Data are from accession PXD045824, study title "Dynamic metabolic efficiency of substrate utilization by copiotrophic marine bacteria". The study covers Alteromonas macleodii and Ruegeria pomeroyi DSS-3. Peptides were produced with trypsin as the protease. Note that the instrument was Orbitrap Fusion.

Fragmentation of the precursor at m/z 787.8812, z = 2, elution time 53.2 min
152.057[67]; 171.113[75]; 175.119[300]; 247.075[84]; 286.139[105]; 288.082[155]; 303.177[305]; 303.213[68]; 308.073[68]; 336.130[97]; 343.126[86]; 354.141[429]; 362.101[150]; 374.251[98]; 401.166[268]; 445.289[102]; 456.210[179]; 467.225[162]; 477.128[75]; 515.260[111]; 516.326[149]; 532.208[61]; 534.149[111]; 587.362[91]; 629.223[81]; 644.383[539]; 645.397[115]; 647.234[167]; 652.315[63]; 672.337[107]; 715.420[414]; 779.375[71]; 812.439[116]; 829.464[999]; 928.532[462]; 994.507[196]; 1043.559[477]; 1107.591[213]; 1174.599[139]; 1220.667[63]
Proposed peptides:
1. LGDDMDVNAGAAAAKR 99%
Modified residues: none
Elemental formula: C63H107N21O24S
Calculated monoisotopic mass: 1573.7519 Da
Error: -2.5 ppm
Bonds covered: 14 of 15
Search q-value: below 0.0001
Precursor neutral mass: 1573.748 Da
Matched peaks:
171.113	b_2
175.119	y_1
247.075	internal-DM
286.139	b_3
288.082	internal-GDD
303.213	y_2
362.101	internal-DDM
374.251	y_3
401.166	b_4
445.289	y_4
477.128	internal-DDMD
516.326	y_5
532.208	b_5
587.362	y_6
629.223	b_6-H2O
644.383	y_7
647.234	b_6
715.420	y_8
779.375	precursor-NH3(2+)
812.439	y_9-NH3
829.464	y_9
928.532	y_10
1043.559	y_11
1174.599	y_12
Apparently also in the isolation window: SEHILGTALHPDQR [z=2] - y_2 303.177, b_3 354.141, b_4 467.225, y_4 515.260, y_5 652.315, y_9 994.507, y_10 1107.591, y_11 1220.667